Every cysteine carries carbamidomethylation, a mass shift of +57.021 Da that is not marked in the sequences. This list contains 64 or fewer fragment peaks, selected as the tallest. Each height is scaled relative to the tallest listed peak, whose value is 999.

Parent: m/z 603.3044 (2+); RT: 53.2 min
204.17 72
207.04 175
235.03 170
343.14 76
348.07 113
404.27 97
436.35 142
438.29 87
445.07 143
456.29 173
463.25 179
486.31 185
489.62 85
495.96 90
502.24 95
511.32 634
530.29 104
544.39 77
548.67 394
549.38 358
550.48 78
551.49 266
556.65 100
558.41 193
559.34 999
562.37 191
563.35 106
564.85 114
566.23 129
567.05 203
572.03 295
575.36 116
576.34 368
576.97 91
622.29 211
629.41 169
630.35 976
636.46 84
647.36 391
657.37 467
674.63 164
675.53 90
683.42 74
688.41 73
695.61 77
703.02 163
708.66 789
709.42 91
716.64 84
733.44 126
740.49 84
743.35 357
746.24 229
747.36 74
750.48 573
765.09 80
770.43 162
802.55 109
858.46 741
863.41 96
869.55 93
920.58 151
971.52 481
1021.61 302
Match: SFIDLAPAS(+27.99)EK (confidence 0.85)
Mass error: -2.8 ppm
Share of listed intensity explained: 37%
Measured neutral mass: 1204.594 Da
Ions assigned:
204.17 72 none
207.04 175 none
235.03 170 b2+
343.14 76 none
348.07 113 b3+
404.27 97 none
436.35 142 none
438.29 87 none
445.07 143 none
456.29 173 none
463.25 179 b4+
486.31 185 y9++
489.62 85 none
495.96 90 none
502.24 95 none
511.32 634 none
530.29 104 none
544.39 77 none
548.67 394 none
549.38 358 none
550.48 78 none
551.49 266 none
556.65 100 none
558.41 193 b5-H2O+
559.34 999 y5+
562.37 191 none
563.35 106 none
564.85 114 none
566.23 129 none
567.05 203 none
572.03 295 none
575.36 116 none
576.34 368 b5+
576.97 91 none
622.29 211 none
629.41 169 b6-H2O+
630.35 976 y6+
636.46 84 none
647.36 391 b6+
657.37 467 none
674.63 164 none
675.53 90 none
683.42 74 none
688.41 73 none
695.61 77 none
703.02 163 none
708.66 789 none
709.42 91 none
716.64 84 none
733.44 126 none
740.49 84 none
743.35 357 y7+
746.24 229 none
747.36 74 none
750.48 573 none
765.09 80 none
770.43 162 none
802.55 109 none
858.46 741 y8+
863.41 96 none
869.55 93 none
920.58 151 none
971.52 481 y9+
1021.61 302 none

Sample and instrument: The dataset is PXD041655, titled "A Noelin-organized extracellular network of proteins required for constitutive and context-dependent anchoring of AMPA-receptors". The study covers Mus musculus and Rattus norvegicus. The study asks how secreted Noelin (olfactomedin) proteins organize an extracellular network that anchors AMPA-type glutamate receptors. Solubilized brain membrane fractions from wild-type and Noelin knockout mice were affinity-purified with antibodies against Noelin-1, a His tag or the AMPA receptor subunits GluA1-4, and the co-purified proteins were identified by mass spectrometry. The sample: method: Orbitrap Elite, nanoLC-MS/MS, CID top-10, positive; genotype: wild type; treatment: affinity purification with anti-GluA1-4 antibody mix. Digest: trypsin. The fragmentation method was CID. Fragment tolerance: 0.5 m/z.